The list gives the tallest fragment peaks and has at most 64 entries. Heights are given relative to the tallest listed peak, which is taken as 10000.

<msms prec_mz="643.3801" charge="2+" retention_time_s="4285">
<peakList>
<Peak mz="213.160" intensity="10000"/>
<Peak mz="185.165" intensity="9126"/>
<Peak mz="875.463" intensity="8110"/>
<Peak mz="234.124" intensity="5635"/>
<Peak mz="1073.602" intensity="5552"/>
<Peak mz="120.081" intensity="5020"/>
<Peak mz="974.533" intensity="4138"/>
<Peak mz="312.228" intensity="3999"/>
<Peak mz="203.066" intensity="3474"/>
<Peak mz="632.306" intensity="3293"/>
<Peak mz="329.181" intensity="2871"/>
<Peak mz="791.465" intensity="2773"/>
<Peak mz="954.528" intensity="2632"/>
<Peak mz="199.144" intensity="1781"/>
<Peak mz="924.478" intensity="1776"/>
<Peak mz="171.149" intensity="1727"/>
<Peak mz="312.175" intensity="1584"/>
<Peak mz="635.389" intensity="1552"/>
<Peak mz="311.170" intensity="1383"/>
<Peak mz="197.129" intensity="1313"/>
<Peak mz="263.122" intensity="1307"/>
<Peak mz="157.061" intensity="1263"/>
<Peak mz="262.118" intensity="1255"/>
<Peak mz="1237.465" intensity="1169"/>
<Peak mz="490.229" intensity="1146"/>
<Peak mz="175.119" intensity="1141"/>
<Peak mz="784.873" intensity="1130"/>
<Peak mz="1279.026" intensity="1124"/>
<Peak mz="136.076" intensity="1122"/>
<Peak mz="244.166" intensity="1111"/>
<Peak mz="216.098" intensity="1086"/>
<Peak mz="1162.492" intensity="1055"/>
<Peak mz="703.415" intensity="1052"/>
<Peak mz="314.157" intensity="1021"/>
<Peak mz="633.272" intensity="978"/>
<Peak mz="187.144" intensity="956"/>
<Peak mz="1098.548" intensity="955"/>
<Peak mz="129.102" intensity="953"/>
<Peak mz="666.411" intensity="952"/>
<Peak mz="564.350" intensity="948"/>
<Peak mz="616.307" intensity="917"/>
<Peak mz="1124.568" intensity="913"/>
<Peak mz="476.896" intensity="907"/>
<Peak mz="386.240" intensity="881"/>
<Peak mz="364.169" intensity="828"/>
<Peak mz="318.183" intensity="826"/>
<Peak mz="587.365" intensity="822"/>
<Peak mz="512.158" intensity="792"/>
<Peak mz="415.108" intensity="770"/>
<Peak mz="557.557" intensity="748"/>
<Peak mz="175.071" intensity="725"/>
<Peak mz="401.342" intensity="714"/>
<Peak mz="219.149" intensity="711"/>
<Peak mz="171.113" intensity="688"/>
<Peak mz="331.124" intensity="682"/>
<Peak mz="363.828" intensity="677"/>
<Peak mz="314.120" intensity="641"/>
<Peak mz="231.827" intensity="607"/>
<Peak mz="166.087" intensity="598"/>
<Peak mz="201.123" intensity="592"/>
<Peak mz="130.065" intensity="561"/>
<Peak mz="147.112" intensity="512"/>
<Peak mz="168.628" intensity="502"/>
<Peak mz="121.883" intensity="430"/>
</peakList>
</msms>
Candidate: LVVVGDFAVAAPK (firm)
Mods: none; Formula: C61H100N14O16; Explained intensity: 48%; Taxon: Candidatus Thiodictyon; Neutral mass: 1284.746 Da; Order not fixed by the main ion series: L1-V2, G5-D6, F7-V9
Matched peaks:
m/z 147.11: y1
m/z 244.17: y2
m/z 386.24: y4
m/z 703.42: y7
m/z 875.46: y9
m/z 974.53: y10
m/z 1073.60: y11
m/z 213.16: b2
m/z 312.23: b3
m/z 129.10: y1-H2O
m/z 185.17: a2
m/z 171.11: internal AV
m/z 171.15: internal VV-CO
m/z 199.14: internal VV
m/z 318.18: internal FAV
m/z 120.08: imm(F)

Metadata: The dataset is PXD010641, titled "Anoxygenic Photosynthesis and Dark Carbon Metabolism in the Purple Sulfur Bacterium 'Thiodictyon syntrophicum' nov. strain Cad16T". This one is from Candidatus Thiodictyon syntrophicum str. Cad16. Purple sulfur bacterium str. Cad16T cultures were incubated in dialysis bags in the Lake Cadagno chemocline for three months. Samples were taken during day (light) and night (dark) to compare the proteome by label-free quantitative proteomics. Conditions of this sample: strain: Cad16T; genome: GCA_002813775.1; material: cells from in situ dialysis bag culture; medium: autotrophic Pfennig's medium II; setting: Lake Cadagno chemocline, in situ. Digested with trypsin. Mass spectrometer: Q Exactive. Fragmentation method: HCD.